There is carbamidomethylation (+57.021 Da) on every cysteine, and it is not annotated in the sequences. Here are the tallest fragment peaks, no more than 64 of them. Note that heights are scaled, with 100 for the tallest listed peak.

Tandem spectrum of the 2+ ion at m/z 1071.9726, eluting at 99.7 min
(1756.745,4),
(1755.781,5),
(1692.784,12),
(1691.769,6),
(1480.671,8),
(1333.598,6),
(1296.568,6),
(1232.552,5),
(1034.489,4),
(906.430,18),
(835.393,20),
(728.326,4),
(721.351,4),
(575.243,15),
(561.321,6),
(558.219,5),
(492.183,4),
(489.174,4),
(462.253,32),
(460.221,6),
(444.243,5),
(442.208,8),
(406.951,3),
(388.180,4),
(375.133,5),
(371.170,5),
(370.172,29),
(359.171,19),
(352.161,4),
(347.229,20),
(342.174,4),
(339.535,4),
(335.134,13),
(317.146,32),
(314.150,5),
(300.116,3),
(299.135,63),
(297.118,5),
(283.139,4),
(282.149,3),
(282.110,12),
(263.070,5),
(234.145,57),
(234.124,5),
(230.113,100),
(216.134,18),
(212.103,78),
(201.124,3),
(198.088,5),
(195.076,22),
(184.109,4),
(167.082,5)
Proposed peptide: TQSAPNFTDM[+15.9949]QANCVDISK
Chance of being right: 99%
Close rivals: none found
Chemical formula: C87H139N25O34S2; Explained intensity: 83%; Taxon: Mus musculus; Neutral mass: 2141.931 Da
Peak labels: 234.145 -> y2; 347.229 -> y3; 462.253 -> y4; 561.321 -> y5; 721.351 -> y6; 835.393 -> y7; 906.430 -> y8; 1034.489 -> y9; 1296.568 -> y11; 1755.781 -> y15; 230.113 -> b2; 317.146 -> b3; 388.180 -> b4; 216.134 -> y2-18; 444.243 -> y4-18; 1232.552 -> y11-64; 1333.598 -> y12-64; 1480.671 -> y13-64; 1691.769 -> y15-64; 212.103 -> b2-18; 299.135 -> b3-18; 300.116 -> b3-17; 370.172 -> b4-18; 728.326 -> b7-18; 201.124 -> int IS; 263.070 -> int DM[+15.9949]; 283.139 -> int APN; 359.171 -> int PNF; 375.133 -> int CVD; 489.174 -> int NCVD; 575.243 -> int PNFTD; 1692.784 -> y15-64 isotope

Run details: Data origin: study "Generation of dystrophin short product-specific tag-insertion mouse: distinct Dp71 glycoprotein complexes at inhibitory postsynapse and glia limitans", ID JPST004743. In terms of species, the sample is from Mus musculus. The study built a mouse with a hemagglutinin (HA) tag inserted specifically into the short dystrophin product Dp71, to follow native Dp71 expression in the brain. Anti-HA pull-downs were used to find Dp71 binding partners in synaptic and glial complexes. The one run deposited comes from the tag-insertion (transgenic) mouse. Enzymatic digestion was performed using trypsin. How were the spectra acquired? On Q Exactive, using HCD.